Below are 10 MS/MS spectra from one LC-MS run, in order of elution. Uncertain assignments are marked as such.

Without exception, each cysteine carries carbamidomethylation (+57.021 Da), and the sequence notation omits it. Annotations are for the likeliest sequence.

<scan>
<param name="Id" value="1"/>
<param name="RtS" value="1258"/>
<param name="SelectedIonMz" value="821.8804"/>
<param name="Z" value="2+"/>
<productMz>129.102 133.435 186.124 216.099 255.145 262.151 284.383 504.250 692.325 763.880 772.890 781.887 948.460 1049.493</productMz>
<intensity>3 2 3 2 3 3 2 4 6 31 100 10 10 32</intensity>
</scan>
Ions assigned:
y2 +SR 262.151
y4 +NQ 504.250
y6 +ST 692.325
y8 +QQ 948.460
y9 +T 1049.493
b2 +KG 186.124
b3-H3PO4 255.145
prec-H3PO4++ 772.890
internal QS 216.099
Best hit: KGS(ph)QITQQSTNQSR, 98%
PTMs: phosphorylation on S3; Share of listed intensity explained: 77%; Precursor neutral mass: 1641.746 Da

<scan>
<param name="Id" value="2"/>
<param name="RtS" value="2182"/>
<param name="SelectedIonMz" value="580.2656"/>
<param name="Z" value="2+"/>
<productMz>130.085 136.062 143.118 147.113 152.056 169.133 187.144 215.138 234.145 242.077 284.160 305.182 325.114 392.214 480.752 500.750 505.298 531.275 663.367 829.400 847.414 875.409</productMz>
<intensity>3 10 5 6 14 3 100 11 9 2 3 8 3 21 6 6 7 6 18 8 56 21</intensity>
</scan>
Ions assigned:
y1 +K 147.113
y2 +S 234.145
y3 +A 305.182
y4 +S 392.214
y5 +I 505.298
y7 +GT 663.367
b2 +TI 215.138
y1-NH3 130.085
y9-H3PO4 847.414
y10-H3PO4++ 480.752
b3-H3PO4 284.160
a2 187.144
prec-H3PO4++ 531.275
Best hit: TIS(ph)DGTISASK, 99%
PTMs: phosphorylation on S3; Share of listed intensity explained: 77%; Precursor neutral mass: 1158.517 Da

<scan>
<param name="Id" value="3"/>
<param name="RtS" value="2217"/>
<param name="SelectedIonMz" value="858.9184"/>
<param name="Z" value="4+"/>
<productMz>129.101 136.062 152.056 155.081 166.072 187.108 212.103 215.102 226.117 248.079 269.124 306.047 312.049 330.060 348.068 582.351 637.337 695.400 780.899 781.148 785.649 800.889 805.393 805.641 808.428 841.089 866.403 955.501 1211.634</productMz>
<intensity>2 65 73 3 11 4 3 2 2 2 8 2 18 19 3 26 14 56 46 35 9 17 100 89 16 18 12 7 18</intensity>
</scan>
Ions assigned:
y10++ 582.351
y12++ +PE 695.400
y17++ 955.501
y17+++ 637.337
y24+++ 841.089
y33++++ 805.393
b2 +DV 215.102
a2 187.108
y33++++ M+1 805.641
Best hit: DVPGGGPSSSAPAGAEADGPKAS(ph)PEARPQIPTKPR, 55%
Precursor neutral mass: 3431.644 Da

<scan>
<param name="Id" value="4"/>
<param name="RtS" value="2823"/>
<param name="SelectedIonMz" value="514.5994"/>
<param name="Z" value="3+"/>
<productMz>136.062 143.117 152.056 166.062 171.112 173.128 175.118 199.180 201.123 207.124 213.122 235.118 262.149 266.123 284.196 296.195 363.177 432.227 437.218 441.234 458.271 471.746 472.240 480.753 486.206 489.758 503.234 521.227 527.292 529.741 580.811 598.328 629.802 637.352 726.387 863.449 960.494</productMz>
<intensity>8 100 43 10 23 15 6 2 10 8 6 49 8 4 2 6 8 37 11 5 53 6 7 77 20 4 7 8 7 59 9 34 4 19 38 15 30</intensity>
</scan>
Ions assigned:
y1 +R 175.118
y2 +S 262.149
y4 +PV 458.271
y9++ 529.741
y11++ +SL 629.802
b2 +GI 171.112
b3 +L 284.196
y5-H3PO4 527.292
y6-H3PO4 598.328
y7-H3PO4 726.387
y8-H3PO4 863.449
y8-H3PO4++ 432.227
y9-H3PO4 960.494
y9-H3PO4++ 480.753
y9-NH3++ 521.227
y11-H3PO4++ 580.811
y12-H3PO4++ 637.352
a2 143.117
internal LS-CO 173.128
internal LS 201.123
internal PH-CO 207.124
internal PH 235.118
internal HQ 266.123
internal PHQ 363.177
Best hit: GILSLPHQAS(ph)PVSR, 99%
PTMs: phosphorylation on S10; Share of listed intensity explained: 82%; Precursor neutral mass: 1540.776 Da

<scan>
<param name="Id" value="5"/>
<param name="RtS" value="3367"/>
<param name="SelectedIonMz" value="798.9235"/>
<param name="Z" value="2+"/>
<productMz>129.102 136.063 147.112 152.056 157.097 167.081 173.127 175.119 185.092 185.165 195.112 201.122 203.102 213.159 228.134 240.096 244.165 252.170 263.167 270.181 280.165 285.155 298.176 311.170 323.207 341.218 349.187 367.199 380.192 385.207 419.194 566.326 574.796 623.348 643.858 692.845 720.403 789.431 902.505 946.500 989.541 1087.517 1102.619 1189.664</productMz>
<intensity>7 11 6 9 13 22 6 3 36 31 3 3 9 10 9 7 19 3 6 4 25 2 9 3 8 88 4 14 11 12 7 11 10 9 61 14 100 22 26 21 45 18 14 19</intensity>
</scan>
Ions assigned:
y1 +K 147.112
y2 +P 244.165
y3 +P 341.218
y5 +PQ 566.326
y6 +G 623.348
y7 +P 720.403
y10 +SLS(ph) 1087.517
y13++ +PSI 692.845
b2 +VL 213.159
y1-H2O 129.102
y3-H2O 323.207
y9-H3PO4 902.505
y10-H3PO4 989.541
y11-H3PO4 1102.619
y12-H3PO4 1189.664
y13-H3PO4++ 643.858
a2 185.165
internal PS-CO 157.097
internal PS-H2O 167.081
internal SI-CO 173.127
internal PS 185.092
internal PP 195.112
internal SI 201.122
internal LPS-H2O 280.165
internal LPS 298.176
internal PGPQ 380.192
internal PSIS 385.207
Best hit: VLPSISLS(ph)PGPQPPK, 99%
PTMs: phosphorylation on S8; Share of listed intensity explained: 81%; Precursor neutral mass: 1595.832 Da

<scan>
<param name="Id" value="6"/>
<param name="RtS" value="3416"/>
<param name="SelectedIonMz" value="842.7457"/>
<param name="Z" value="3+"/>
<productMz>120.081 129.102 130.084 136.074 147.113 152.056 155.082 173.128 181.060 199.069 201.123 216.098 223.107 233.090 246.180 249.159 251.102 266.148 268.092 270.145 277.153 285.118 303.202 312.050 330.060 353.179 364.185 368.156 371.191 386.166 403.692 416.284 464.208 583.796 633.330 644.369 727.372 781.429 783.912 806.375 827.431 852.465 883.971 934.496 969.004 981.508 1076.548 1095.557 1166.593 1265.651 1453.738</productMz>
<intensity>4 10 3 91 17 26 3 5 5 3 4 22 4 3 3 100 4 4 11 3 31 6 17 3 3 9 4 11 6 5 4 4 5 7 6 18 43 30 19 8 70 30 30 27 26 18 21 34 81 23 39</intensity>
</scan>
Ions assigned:
y1 +K 147.113
y2 +V 246.180
y3 +G 303.202
y4 +L 416.284
y6 +NN 644.369
y7 +H 781.429
y8 +A 852.465
y9 +E 981.508
y10 +N 1095.557
y11 +A 1166.593
y11++ 583.796
y12 +V 1265.651
y12++ 633.330
y14 +ST 1453.738
y14++ 727.372
y15++ +L 783.912
y16++ +S 827.431
y17++ +L 883.971
y18++ +T 934.496
b2 +IY 277.153
b3 +S 364.185
y1-H2O 129.102
y1-NH3 130.084
y19-H3PO4++ 969.004
y21-H3PO4++ 1076.548
a2 249.159
internal LS-CO 173.128
internal LS 201.123
internal SQ 216.098
internal YS-CO 223.107
internal YS-H2O 233.090
internal YS 251.102
internal ANEA 386.166
immonium Y 136.074
Best hit: IYSQS(ph)TLSLSTVANEAHNNLGVK, 95%
PTMs: phosphorylation on S5; Share of listed intensity explained: 88%; Precursor neutral mass: 2525.215 Da

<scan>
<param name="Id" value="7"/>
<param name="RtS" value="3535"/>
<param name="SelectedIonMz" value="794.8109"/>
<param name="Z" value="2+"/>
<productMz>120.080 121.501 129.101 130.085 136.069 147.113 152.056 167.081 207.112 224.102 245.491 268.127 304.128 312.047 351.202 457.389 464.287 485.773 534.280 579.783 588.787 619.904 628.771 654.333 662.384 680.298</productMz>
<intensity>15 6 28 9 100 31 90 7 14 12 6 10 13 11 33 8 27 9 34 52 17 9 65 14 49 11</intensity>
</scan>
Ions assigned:
y1 +K 147.113
y3 +GF 351.202
y4 +L 464.287
y6 +PT 662.384
y1-H2O 129.101
y1-NH3 130.085
y11-H3PO4++ 628.771
b3-H3PO4 304.128
a2 207.112
immonium F 120.080
Best hit: AYS(ph)PTCS(ph)PTLGFK, 85%; AYS(ph)PT(ph)CSPTLGFK, 10%
These differ only in where the modification sits.
PTMs: phosphorylation on S3 and phosphorylation on S7; Share of listed intensity explained: 42%; Precursor neutral mass: 1587.607 Da

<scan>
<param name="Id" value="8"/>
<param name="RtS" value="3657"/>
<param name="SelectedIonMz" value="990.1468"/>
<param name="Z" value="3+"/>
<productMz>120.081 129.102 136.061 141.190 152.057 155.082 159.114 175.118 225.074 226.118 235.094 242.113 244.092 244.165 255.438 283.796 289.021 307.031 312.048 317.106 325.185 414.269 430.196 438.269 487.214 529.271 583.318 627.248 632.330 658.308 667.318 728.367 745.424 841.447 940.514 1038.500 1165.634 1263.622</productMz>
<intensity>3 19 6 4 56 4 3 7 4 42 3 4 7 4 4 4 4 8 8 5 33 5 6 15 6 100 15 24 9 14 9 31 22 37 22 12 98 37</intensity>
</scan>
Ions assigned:
y1 +R 175.118
y5 627.248
y9 1038.500
y11 +PQ 1263.622
b5 632.330
b6 +L 745.424
b11++ 667.318
y5-H3PO4 529.271
y7-H3PO4 728.367
y8-H3PO4 841.447
y9-H3PO4 940.514
y11-H3PO4 1165.634
y11-H3PO4++ 583.318
b11-H2O++ 658.308
internal PQ 226.118
internal QD 244.092
internal PQV 325.185
internal LPQV 438.269
immonium F 120.081
Best hit: KFQDLLSEENESTALPQVLAQPS(ph)TSR, 45%; KFQDLLSEENESTALPQVLAQPSTS(ph)R, 30%; KFQDLLSEENESTALPQVLAQPST(ph)SR, 15%
These differ only in where the modification sits.
Precursor neutral mass: 2967.419 Da

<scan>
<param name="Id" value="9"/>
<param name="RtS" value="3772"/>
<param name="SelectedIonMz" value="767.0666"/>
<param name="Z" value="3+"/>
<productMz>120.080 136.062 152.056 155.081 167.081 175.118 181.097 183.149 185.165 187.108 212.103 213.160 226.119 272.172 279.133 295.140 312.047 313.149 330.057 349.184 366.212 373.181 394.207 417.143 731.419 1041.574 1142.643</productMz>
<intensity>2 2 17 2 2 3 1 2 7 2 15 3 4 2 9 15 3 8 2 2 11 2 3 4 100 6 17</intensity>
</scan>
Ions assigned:
y1 +R 175.118
y6 731.419
y6++ 366.212
y10 1142.643
b2 +LV 213.160
a2 185.165
internal PN 212.103
internal PQ 226.119
internal TPN-H2O 295.140
internal TPN 313.149
immonium F 120.080
Best hit: LVGTPNPST(ph)PLPNTVPQFIAR, 25%; LVGT(ph)PNPSTPLPNTVPQFIAR, 20%; LVGTPNPS(ph)TPLPNTVPQFIAR, 10%
These differ only in where the modification sits.
Precursor neutral mass: 2298.178 Da

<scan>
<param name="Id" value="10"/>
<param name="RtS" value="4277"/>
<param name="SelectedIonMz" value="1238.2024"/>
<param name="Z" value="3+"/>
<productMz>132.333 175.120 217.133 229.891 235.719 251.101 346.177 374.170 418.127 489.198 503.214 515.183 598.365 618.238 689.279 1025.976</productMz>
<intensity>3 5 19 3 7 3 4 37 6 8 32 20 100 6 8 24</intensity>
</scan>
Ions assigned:
y1 +R 175.120
y5 598.365
y19++ 1025.976
b3 +(ac)-MED 418.127
b4 +P 515.183
internal PFE 374.170
internal EDPF 489.198
internal PFEE 503.214
internal PFEEAD 689.279
Best hit: (ac)-MEDPFEEADQPTTEPGMVLDSVEAGDTT(ph)PPTKR, 40%; (ac)-MEDPFEEADQPTTEPGMVLDS(ph)VEAGDTTPPTKR, 10%; (ac)-MEDPFEEADQPTTEPGMVLDSVEAGDT(ph)TPPTKR, 10%
These differ only in where the modification sits.
Precursor neutral mass: 3711.585 Da

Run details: Sample from Homo sapiens. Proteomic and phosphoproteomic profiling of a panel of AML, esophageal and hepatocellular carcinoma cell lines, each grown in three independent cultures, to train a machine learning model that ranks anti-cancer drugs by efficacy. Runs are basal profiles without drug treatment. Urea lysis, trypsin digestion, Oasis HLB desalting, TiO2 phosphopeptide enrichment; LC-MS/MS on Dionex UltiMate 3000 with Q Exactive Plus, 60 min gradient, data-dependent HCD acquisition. The protease here was trypsin. Instrument of acquisition: Q Exactive Plus.